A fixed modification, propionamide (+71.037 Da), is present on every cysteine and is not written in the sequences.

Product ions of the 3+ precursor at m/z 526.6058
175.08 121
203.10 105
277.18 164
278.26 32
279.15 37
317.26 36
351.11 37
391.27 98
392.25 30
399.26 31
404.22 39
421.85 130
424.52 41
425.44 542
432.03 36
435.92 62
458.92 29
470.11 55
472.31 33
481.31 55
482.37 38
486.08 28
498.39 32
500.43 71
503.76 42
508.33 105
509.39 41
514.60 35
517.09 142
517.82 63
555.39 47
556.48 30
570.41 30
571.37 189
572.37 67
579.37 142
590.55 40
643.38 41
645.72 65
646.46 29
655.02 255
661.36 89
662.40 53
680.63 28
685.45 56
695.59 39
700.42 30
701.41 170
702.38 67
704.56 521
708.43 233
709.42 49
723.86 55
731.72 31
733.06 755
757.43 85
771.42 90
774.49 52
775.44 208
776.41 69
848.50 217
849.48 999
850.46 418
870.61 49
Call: LGVEKDEVEFDGIK
Confidence: very strong, 99%
Mods: none; Elemental formula: C70H112N16O25; Calculated monoisotopic mass: 1576.7985 Da; Share of listed intensity explained: 31%; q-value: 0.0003; Protein's organism: Clostridioides difficile; Order not fixed by the main ion series: K5-E7, F10-D11, G12-K14
What each peak is:
| m/z | ion |
|---|---|
| 317.26 | y3 |
| 399.26 | b4 |
| 404.22 | y7++ |
| 435.92 | b8++ |
| 500.43 | b9++ |
| 579.37 | y5 |
| 590.55 | y10++ |
| 655.02 | y11++ |
| 704.56 | y12++ |
| 708.43 | y6 |
| 709.42 | y6 isotope |
| 733.06 | y13++ |
| 771.42 | b7 |
| 870.61 | b8 |

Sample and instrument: The sample is from Clostridioides difficile 630. The sample: strain: 630Δerm; material: cells; extract: cytosolic protein fraction; medium: brain heart infusion (BHI) complex medium; time: late exponential phase; internal standard: 15N-labelled cells grown on 15N-CDCM. The peptides come from proteins digested with trypsin. These are CID spectra acquired on LTQ Orbitrap Velos. Fragment tolerance: 0.5 m/z.